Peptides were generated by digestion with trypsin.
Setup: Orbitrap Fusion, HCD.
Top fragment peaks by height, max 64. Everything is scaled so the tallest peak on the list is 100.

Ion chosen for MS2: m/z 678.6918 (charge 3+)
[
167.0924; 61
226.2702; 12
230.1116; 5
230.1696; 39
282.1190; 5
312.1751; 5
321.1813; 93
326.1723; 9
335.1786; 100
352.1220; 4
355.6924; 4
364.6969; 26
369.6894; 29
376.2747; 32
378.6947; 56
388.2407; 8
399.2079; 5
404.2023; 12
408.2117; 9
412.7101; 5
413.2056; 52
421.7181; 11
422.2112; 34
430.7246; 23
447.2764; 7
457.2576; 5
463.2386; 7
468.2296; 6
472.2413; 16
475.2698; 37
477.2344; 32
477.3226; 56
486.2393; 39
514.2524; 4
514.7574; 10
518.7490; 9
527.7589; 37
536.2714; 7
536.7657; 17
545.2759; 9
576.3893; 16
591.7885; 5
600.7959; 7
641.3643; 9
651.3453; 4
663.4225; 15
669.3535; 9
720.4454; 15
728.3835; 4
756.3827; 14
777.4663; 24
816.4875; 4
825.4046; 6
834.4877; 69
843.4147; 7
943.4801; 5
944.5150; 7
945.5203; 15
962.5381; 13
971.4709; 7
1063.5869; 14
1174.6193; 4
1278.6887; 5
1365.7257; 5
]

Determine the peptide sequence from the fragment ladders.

For precursor m/z 678.6918 and charge 3+: neutral mass 2033.054 Da.

Series: y; read from: C-terminus; start: water plus a proton (19.018):
y1 376.2747: +357.2569 = K(+229.16)
y2 477.3226: +101.0479 = T
y3 576.3893: +99.0667 = V
y4 663.4225: +87.0332 = S
y5 720.4454: +57.0229 = G
y6 777.4663: +57.0209 = G
y7 834.4877: +57.0214 = G
y8 962.5381: +128.0504 = Q
y9 1063.5869: +101.0488 = T
y11 1278.6887: +215.1018 = a gap that may be N + T, or Q + S (this step gives no order)
y12 1365.7257: +87.0370 = S
Last y ion to MH+: 668.34 = residues left unassigned

b ions: N-terminus first, starting mass one proton (1.007):
b2 388.2407: +387.2334 = a gap that may be A + S, or G + T, after taking off the terminal +229.16 (this step gives no order)
b3 475.2698: +87.0291 = S
b4 669.3535: +194.0837 = H(+57.02)
b5 756.3827: +87.0292 = S
b6 843.4147: +87.0320 = S
b7 971.4709: +128.0562 = Q

Sequence with mass gaps: (387.2334 Da)SH(cam)SSQTQGGGSVTK(tmt).

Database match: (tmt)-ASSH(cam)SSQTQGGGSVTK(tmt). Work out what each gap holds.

387.2334 Da is (tmt)-AS, whose residues add up to 387.232.
Total: 2033.054 Da calculated, 2033.054 Da from the precursor.

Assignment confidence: 90%
Peaks accounted for: 230.1116 QT internal | 230.1696 cleaved tag | 282.1190 SH(cam) internal | 326.1723 b(4)-H2O 2+ | 335.1786 b(4) 2+ | 369.6894 b(5)-H2O 2+ | 376.2747 y(1) | 378.6947 b(5) 2+ | 388.2407 b(2) | 413.2056 b(6)-H2O 2+ | 422.2112 b(6) 2+ | 447.2764 a(3) | 457.2576 b(3)-H2O | 475.2698 b(3) | 477.2344 b(7)-H2O 2+ | 477.3226 y(2) | 486.2393 b(7) 2+ | 527.7589 b(8)-H2O 2+ | 536.7657 b(8) 2+ | 576.3893 y(3) | 591.7885 b(9)-H2O 2+ | 600.7959 b(9) 2+ | 651.3453 b(4)-H2O | 663.4225 y(4) | 669.3535 b(4) | 720.4454 y(5) | 728.3835 a(5) | 756.3827 b(5) | 777.4663 y(6) | 825.4046 b(6)-H2O | 834.4877 y(7) | 843.4147 b(6) | 943.4801 a(7) | 945.5203 y(8)-NH3 | 962.5381 y(8) | 971.4709 b(7) | 1063.5869 y(9) | 1174.6193 y(10)-NH3 | 1278.6887 y(11) | 1365.7257 y(12)